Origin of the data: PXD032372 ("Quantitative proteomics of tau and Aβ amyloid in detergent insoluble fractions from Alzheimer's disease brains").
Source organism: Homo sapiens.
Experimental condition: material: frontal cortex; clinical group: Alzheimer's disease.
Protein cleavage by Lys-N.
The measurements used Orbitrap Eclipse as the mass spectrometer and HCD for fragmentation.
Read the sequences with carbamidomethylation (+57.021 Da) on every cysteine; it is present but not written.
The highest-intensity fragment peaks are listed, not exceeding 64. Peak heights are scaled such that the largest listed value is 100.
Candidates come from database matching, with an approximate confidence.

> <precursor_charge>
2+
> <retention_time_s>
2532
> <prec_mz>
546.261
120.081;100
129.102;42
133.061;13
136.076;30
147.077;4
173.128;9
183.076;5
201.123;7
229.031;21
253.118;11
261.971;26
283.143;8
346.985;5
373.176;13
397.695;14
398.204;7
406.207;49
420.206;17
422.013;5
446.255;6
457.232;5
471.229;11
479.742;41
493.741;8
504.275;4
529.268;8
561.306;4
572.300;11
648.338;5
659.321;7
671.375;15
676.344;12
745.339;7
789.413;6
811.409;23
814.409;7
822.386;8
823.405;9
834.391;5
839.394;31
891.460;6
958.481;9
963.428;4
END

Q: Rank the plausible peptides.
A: KERDFYFS 99%

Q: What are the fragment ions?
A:
y2	253.118
y6	834.391
y7	963.428
b4	529.268
b5	676.344
b6	839.394
b6^2+	420.206
b7^2+	493.741
b5-NH3	659.321
b6-NH3	822.386
a6	811.409
imm(F)	120.081
imm(Y)	136.076

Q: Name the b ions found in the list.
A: b4, b5, b6 and b7.